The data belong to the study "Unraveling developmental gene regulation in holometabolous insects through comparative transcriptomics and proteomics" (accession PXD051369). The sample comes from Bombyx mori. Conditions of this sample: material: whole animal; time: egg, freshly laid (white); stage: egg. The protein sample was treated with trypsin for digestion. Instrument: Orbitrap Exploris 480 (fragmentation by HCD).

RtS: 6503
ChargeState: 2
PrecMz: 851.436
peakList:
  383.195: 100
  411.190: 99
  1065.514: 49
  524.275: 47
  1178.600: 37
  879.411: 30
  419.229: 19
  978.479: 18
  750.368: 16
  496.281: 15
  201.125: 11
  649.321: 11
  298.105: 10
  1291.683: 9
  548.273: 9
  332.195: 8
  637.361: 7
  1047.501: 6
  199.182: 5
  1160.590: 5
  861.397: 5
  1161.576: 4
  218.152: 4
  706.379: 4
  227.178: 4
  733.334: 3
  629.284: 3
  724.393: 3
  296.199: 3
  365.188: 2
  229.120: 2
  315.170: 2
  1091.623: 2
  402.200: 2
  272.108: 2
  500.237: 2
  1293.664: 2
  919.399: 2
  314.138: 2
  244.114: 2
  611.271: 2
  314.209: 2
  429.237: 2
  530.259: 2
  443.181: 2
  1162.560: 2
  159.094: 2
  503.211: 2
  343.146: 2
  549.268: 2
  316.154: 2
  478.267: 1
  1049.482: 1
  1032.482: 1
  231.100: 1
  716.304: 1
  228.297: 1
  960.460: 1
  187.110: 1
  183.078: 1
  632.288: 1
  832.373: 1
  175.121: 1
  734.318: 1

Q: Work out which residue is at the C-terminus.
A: K, that is, lysine.

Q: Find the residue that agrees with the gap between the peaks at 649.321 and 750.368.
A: A difference of 101.047 is observed; it matches threonine (T), residue mass 101.048.

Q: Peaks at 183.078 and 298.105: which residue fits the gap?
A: A gap of 115.027 fits aspartate (D), residue mass 115.027.

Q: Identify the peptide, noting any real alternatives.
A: (pyro)-QADIILSVETTESNAK 99%

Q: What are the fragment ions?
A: 183.08 b2, 187.11 int. SV, 199.18 int. II-CO, 201.13 y2-NH3, 218.15 y2, 227.18 int. II, 229.12 int. DI, 231.10 int. ET, 296.20 int. ILS-H2O, 298.11 b3, 314.21 int. ILS, 315.17 y3-NH3, 316.15 int. SVE, 332.20 y3, 383.20 a4, 402.20 y4-NH3, 411.19 b4, 419.23 y4, 429.24 int. LSVE, 496.28 a5, 524.28 b5, 530.26 y5-H2O, 548.27 y5, 632.29 y6-NH3, 637.36 b6, 649.32 y6, 706.38 b7-H2O, 724.39 b7, 750.37 y7, 861.40 y8-H2O, 879.41 y8, 978.48 y9, 1047.50 y10-H2O, 1065.51 y10, 1160.59 y11-H2O, 1161.58 y11-NH3, 1178.60 y11, 1291.68 y12

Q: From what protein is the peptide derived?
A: Apolipophorins (A0A8R2AHC4), residues 3021 to 3036 (not unique: other genes encoding it, 2).

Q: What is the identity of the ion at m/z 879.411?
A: Peak at m/z 879.411, assigned y8: the last 8 residues (ETTESNAK), charge 1+.

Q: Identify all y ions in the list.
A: y2, y3, y4, y5, y6, y7, y8, y9, y10, y11 and y12.

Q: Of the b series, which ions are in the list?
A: b2, b3, b4, b5, b6 and b7.